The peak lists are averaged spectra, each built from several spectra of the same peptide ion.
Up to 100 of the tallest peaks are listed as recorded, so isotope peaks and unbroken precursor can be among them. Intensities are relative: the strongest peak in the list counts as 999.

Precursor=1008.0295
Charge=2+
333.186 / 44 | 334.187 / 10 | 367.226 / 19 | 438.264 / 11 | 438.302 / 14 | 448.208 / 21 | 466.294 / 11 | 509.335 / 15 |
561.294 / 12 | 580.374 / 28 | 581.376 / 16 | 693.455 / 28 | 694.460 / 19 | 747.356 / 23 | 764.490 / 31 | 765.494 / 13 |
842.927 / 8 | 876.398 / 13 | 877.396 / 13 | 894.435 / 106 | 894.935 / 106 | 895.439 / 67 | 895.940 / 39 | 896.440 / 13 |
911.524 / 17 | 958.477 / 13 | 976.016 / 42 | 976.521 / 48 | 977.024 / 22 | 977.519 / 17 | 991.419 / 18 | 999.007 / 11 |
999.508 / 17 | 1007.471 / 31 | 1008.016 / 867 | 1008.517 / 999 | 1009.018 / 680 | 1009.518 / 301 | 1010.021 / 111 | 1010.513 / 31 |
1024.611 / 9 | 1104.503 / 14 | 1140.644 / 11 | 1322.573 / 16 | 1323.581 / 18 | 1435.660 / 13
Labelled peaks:
ion	m/z
y2	333.19
y2 iso1	334.19
b4	438.30
y3	448.21
int. PLAAL	466.29
b5	509.34
y4	561.29
b6	580.37
b6 iso1	581.38
b7	693.46
b7 iso1	694.46
y6	747.36
b8	764.49
b8 iso1	765.49
y7	876.40
y7 iso1	877.40
y16²⁺	894.44
y16²⁺ iso1	894.94
y16²⁺ iso2	895.44
y16²⁺ iso3	895.94
b9	911.52
y17²⁺	958.48
prec-CH4SO²⁺	976.02
prec-CH4SO²⁺ iso1	976.52
prec-CH4SO²⁺ iso2	977.02
prec-CH4SO²⁺ iso3	977.52
y8	991.42
prec-H2O²⁺	999.01
prec-NH3²⁺	999.51
prec²⁺	1008.02
prec²⁺ iso1	1008.52
prec²⁺ iso2	1009.02
prec²⁺ iso3	1009.52
b10	1024.61
y9	1104.50
y11	1322.57
y11 iso1	1323.58
y12	1435.66
Hits:
1) VKPLAALAM[+15.9949]IDEGELDWK (99%)
Mods: oxidation on M9; Molecular formula: C91H147N21O28S; Calculated monoisotopic mass: 2014.0445 Da; Backbone bonds with an ion: 14 of 17; Order not shown by the fragments: P3-L4, G13-E14, W17-K18

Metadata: The sample material stems from Zea mays. Peptides were fragmented with CID.